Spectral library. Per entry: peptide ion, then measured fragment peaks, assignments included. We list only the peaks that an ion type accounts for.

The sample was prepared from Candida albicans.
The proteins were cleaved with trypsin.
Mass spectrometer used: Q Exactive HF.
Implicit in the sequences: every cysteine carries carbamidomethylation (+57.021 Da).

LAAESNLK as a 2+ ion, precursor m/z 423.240
661.351 100 y6
732.388 70 y7
157.134 48 a2
185.128 34 b2
461.272 25 y4
590.314 16 y5
129.102 12 y1-H2O
147.113 8 y1
260.197 7 y2
402.162 6 int AESN
201.087 5 int AE
202.082 4 int SN
374.240 4 y3
130.086 4 y1-NH3
714.378 4 y7-H2O
357.213 4 y3-NH3
586.281 3 b6
643.339 3 y6-H2O
444.246 3 y4-NH3
572.304 3 y5-H2O
173.092 3 int AE-CO
143.081 2 int AA
256.165 2 b3
315.166 2 int SNL
331.124 2 int ESN
313.114 2 int ESN-H2O
Reliability: 99%

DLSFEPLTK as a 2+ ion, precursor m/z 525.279
201.123 100 a2
821.438 64 y7
458.296 46 y4
229.118 21 b2
734.406 18 y6
129.102 14 y1-H2O
587.339 12 y5
248.160 12 y2
207.112 9 int SF-CO
569.328 8 y5-H2O
120.081 7 imm F
147.113 6 y1
235.107 5 int SF
312.191 5 int PLT
440.285 4 y4-H2O
298.138 4 b3-H2O
211.144 3 int PL
803.429 3 y7-H2O
183.149 3 int PL-CO
316.150 3 b3
364.149 3 int SFE
130.086 3 y1-NH3
461.202 2 int SFEP
Reliability: 99%

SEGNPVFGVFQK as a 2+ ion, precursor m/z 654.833
921.516 100 y8
503.295 54 y4-H2O
725.396 49 y6
217.081 45 b2
129.102 44 y1-H2O
189.086 32 a2
578.328 29 y5
461.262 26 y8²⁺
1092.579 22 y10
422.239 19 y3
388.145 16 b4
274.103 14 b3
120.081 12 imm F
824.464 11 y7
147.113 9 y1
500.284 9 int PVFGV
258.144 6 y2-NH3
401.217 6 int PVFG
360.150 6 a4
468.171 6 b5-NH3
275.171 6 y2
567.238 6 b6-NH3
647.356 6 int PVFGVF
370.134 5 b4-H2O
368.192 4 int GNPV
371.119 4 b4-NH3
130.086 4 y1-NH3
304.165 4 int VFG
Reliability: 99%

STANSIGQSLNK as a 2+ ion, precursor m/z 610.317
646.351 100 y6
846.467 44 y8
960.510 40 y9
759.435 39 y7
1031.547 33 y10
171.076 31 b2-H2O
242.113 29 b3-H2O
189.087 23 b2
461.271 21 y4
261.156 19 y2
161.092 17 a2
1014.520 12 y10-NH3
443.188 10 b5-H2O
129.102 10 y1-H2O
186.087 9 int AN
943.483 9 y9-NH3
273.119 9 int ANS
461.199 8 b5
147.113 8 y1
374.239 7 y3
255.109 7 int ANS-H2O
589.331 7 y5
202.082 6 int NS
374.167 6 b4
629.323 5 y6-NH3
601.313 5 precursor-H2O²⁺
356.156 5 b4-H2O
444.171 5 b5-NH3
942.505 4 y9-H2O
386.203 4 int ANSI
315.167 4 y6-NH3²⁺
828.456 4 y8-H2O
507.274 3 y10-H2O²⁺
601.805 3 precursor-NH3²⁺
244.129 3 y2-NH3
260.124 3 b3
130.086 3 y1-NH3
1013.536 3 y10-H2O
Reliability: 99%

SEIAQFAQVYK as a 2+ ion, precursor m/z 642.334
217.082 100 b2
954.501 79 y8
129.102 69 y1-H2O
755.406 47 y6
189.087 37 a2
883.465 37 y7
330.165 30 b3
1067.585 26 y9
310.176 24 y2
608.338 22 y5
866.437 21 y7-NH3
147.113 20 y1
537.303 14 y4
347.171 14 int AQF
409.244 14 y3
401.202 11 b4
136.075 11 imm Y
200.103 11 int AQ
130.086 9 y1-NH3
185.128 9 int IA
120.081 8 imm F
312.155 7 b3-H2O
313.187 7 int IAQ
157.134 6 int IA-CO
520.276 6 y4-NH3
937.479 6 y8-NH3
446.239 5 int FAQV
Reliability: 99%